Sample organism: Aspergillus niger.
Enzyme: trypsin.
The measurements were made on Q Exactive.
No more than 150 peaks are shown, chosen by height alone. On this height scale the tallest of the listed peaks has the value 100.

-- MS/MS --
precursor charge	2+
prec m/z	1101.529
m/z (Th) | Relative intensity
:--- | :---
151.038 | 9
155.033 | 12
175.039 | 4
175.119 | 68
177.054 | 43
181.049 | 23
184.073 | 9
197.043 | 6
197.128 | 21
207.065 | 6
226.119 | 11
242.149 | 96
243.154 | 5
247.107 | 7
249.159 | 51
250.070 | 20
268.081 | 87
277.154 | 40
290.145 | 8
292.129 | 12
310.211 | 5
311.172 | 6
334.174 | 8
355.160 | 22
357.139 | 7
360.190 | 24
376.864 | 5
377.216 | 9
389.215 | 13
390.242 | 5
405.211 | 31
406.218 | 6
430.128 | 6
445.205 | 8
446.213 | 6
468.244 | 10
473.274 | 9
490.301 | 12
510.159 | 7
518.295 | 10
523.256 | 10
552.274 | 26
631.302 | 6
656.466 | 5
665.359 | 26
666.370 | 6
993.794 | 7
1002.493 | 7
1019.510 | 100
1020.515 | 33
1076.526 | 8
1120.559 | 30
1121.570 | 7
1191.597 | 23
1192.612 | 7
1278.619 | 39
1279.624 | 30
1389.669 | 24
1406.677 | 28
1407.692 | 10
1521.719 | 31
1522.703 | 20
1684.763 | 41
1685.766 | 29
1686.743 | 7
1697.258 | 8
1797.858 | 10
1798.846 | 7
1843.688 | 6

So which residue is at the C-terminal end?
Residue: arginine (R).

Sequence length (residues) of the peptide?
19 amino acid residues.

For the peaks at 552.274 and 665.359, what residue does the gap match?
Gap: 113.085 | Match: leucine or isoleucine (L/I) | Residue mass: 113.084

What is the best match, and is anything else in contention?
GALYLYDQSATPQELYVDR [99%]

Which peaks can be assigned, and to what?
1019.510 y8, 242.149 b3, 175.119 y1, 249.159 LY-CO internal, 1684.763 y14, 277.154 LY internal, 1278.619 y11, 1020.515 y8+i, 405.211 b4, 1521.719 y13, 1120.559 y9, 1279.624 y11+i, 1685.766 y14+i, 1406.677 y12, 665.359 y5, 552.274 y4, 1389.669 y12-NH3, 1191.597 y10, 355.160 PQE internal, 389.215 y3, 490.301 a5, 226.119 PQ internal, 1797.858 y15, 1407.692 y12+i, 518.295 b5, 468.244 PQEL internal, 377.216 a4, 290.145 y2, 1121.570 y9+i, 1002.493 y8-NH3, 631.302 y11-NH3^2, 406.218 b4+i, 243.154 b3+i

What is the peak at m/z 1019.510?
The annotation at m/z 1019.510 is y8, which stands for the last 8 residues (PQELYVDR), charge 1+.